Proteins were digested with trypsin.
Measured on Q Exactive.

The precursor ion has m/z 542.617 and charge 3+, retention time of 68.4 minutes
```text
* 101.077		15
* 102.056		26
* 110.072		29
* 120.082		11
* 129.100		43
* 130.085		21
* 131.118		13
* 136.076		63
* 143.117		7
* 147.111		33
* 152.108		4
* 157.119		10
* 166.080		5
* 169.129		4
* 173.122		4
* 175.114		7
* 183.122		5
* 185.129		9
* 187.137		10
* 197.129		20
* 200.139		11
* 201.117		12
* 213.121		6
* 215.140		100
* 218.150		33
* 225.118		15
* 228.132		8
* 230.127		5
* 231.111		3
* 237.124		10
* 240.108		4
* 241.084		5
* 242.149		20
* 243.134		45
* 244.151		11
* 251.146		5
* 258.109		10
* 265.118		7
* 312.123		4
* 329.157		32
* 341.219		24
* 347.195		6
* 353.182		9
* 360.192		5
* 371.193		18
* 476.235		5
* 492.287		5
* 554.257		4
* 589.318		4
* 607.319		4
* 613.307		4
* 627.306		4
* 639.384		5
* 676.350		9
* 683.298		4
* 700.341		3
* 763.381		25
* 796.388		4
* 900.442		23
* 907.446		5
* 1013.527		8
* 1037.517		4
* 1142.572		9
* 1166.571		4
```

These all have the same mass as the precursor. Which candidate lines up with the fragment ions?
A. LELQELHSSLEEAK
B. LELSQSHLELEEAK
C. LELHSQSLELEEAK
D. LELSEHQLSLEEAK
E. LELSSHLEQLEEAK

Answer: A (LELQELHSSLEEAK).

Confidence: very high
Interpreted peaks: 147.11 = y1 +K; 218.15 = y2 +A; 347.20 = y3 +E; 476.24 = y4 +E; 589.32 = y5 +L; 676.35 = y6 +S; 763.38 = y7 +S; 900.44 = y8 +H; 1013.53 = y9 +L; 1142.57 = y10 +E; 243.13 = b2 +LE; 1037.52 = b9; 130.09 = y1-NH3; 200.14 = y2-H2O; 627.31 = y11-NH3++; 215.14 = a2; 242.15 = LQ internal; 258.11 = QE internal; 353.18 = ELQ-H2O internal; 371.19 = ELQ internal; 102.06 = immonium E; 110.07 = immonium H